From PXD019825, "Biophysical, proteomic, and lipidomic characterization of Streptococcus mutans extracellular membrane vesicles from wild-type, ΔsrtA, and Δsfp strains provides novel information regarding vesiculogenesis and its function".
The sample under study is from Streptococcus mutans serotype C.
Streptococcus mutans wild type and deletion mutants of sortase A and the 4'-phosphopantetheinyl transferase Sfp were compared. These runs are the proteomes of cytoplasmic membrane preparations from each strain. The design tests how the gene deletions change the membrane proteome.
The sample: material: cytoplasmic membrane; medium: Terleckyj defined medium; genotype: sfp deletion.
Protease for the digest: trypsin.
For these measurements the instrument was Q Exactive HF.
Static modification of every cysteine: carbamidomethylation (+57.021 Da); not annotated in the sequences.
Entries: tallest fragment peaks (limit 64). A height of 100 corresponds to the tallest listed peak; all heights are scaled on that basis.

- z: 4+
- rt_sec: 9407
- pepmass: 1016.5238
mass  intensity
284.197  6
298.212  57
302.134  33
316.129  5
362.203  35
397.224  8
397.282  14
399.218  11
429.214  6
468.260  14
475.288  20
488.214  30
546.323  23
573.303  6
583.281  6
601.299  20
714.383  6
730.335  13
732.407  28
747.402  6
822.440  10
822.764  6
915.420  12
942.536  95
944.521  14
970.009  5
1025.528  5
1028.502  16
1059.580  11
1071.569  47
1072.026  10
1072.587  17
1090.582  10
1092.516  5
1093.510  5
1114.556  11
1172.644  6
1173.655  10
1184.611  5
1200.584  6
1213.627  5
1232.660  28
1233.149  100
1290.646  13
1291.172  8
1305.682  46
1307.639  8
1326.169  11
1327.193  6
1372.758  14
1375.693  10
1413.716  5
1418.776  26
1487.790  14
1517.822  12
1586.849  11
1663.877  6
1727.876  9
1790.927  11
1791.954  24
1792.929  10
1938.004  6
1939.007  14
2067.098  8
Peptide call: TAEWIEGQITADLKGLSAEQVSSMVIAYEPIWAIGTGK
Match confidence: 90%
Other possibilities: none
Modifications: none
Calculated monoisotopic mass: 4062.0660 Da
Intensity explained: 49%
Bonds covered: 17 of 37
Protein match: Triosephosphate isomerase (tpiA, P72484)
Protein positions: 140-177
Neutral mass: 4062.066 Da
Order not fixed by the main ion series: T1-E3, G7-Q8, T10-A11, D12-E19, Q20-M24, A27-Y28, P30-I31, G35-K38
Peak assignments: [(284.197, "int VIA"), (302.134, "b3"), (316.129, "int EW"), (362.203, "y4"), (397.224, "int PIW"), (429.214, "int EWI"), (468.260, "int PIWA"), (475.288, "y5"), (488.214, "b4"), (546.323, "y6"), (573.303, "a5"), (583.281, "b5-H2O"), (601.299, "b5"), (714.383, "y7-H2O"), (730.335, "b6"), (732.407, "y7"), (915.420, "b8"), (942.536, "y9"), (1025.528, "y19++"), (1028.502, "b9"), (1071.569, "y10"), (1200.584, "b11"), (1305.682, "y12"), (1418.776, "y13"), (1517.822, "y14")]